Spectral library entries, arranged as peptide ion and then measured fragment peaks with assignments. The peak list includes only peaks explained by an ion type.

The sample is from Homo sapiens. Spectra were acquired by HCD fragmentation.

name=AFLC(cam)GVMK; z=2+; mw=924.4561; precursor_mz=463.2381
104.05 2 <imm(M)>
120.08 100 <imm(F)>
129.10 6 <y1-H2O>
130.09 4 <y1-NH3>
147.11 7 <y1>
191.12 69 <a2>
218.06 1 <int(C(cam)G)>
219.11 25 <b2>
233.17 24 <int(FL-CO)>
260.15 1 <y2-H2O>
261.16 2 <int(FL)>
274.12 4 <int(LC(cam))>
278.15 15 <y2>
317.13 14 <int(C(cam)GV)>
331.15 6 <int(LC(cam)G)>
354.18 2 <y6 2+>
377.23 1 <y3>
427.72 2 <y7 2+>
430.21 7 <int(LC(cam)GV)>
434.25 13 <y4>
448.17 2 <int(C(cam)GVM)>
594.28 38 <y5>
707.36 56 <y6>
854.43 7 <y7>
$$$$
Posterior probability: 0.99

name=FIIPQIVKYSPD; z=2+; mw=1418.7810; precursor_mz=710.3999
120.08 21 <imm(F)>
157.10 2 <int(SP-CO)>
185.09 3 <int(SP)>
198.12 7 <int(PQ-CO)>
226.12 48 <int(PQ)>
228.17 3 <int(VK)>
231.10 61 <y2>
233.17 99 <a2>
261.16 100 <b2>
318.13 10 <y3>
339.20 39 <int(IPQ)>
374.24 5 <b3>
379.20 5 <int(KYS)>
438.27 28 <int(PQIV)>
452.29 2 <int(IIPQ)>
466.25 7 <y8-H2O 2+>
478.27 4 <int(VKYS)>
504.32 4 <int(IVKY)>
514.77 4 <y9-H2O 2+>
515.27 12 <y9-NH3 2+>
523.78 64 <y9 2+>
566.37 11 <int(PQIVK)>
580.33 6 <y10 2+>
609.29 22 <y5>
708.36 22 <y6>
729.43 22 <int(PQIVKY)>
821.44 21 <y7>
932.48 7 <y8-NH3>
949.50 6 <y8>
1028.55 4 <y9-H2O>
1046.55 47 <y9>
1159.64 3 <y10>
1189.71 5 <b10>
$$$$
Posterior probability: 0.99

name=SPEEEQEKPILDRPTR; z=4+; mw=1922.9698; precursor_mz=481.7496
157.10 23 <a2>
175.12 6 <y1>
185.09 10 <b2>
265.16 18 <y4 2+>
296.12 4 <b3-H2O>
323.19 6 <y8 3+>
356.14 7 <int(PEE)>
373.22 7 <y3>
379.22 5 <y6 2+>
435.76 5 <y7 2+>
439.26 3 <int(PILD)>
459.99 61 <y15 4+>
460.24 94 <y15 4+ isotope>
475.78 5 <y8-NH3 2+>
477.50 4 <prec-NH3 4+>
484.29 100 <y8 2+>
485.19 5 <int(PEEE)>
494.61 8 <y12 3+>
529.32 4 <y4>
537.62 12 <y13 3+>
537.95 14 <y13 3+ isotope>
548.33 15 <y9 2+>
580.64 23 <y14 3+>
580.97 33 <y14 3+ isotope>
612.86 15 <y10 2+>
612.99 15 <y15 3+>
613.32 25 <y15 3+ isotope>
668.37 5 <y11-NH3 2+>
676.89 7 <y11 2+>
740.40 4 <y6-NH3>
741.41 13 <y12 2+>
742.29 4 <int(PEEEQE)>
805.93 6 <y13 2+>
870.45 3 <y14 2+>
870.95 4 <y14 2+ isotope>
$$$$
Posterior probability: 0.99

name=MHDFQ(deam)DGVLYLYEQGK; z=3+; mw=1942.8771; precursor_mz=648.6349
110.07 12 <imm(H)>
120.08 38 <imm(F)>
129.10 25 <y1-H2O>
136.08 100 <imm(Y)>
147.11 9 <y1>
204.14 13 <y2>
249.16 43 <int(LY-CO)>
253.09 6 <int(HD)>
269.11 13 <b2>
277.16 21 <int(LY)>
293.11 8 <int(YE)>
314.18 11 <y3-H2O>
315.17 14 <y3-NH3>
332.19 23 <y3>
384.14 9 <b3>
421.17 7 <int(YEQ)>
443.23 11 <y4-H2O>
461.24 25 <y4>
624.30 97 <y5>
660.25 10 <b5>
737.38 83 <y6>
832.29 56 <b7>
900.46 66 <y7>
931.36 90 <b8>
1013.53 25 <y8>
1044.45 41 <b9>
1207.51 11 <b10>
$$$$
Posterior probability: 0.99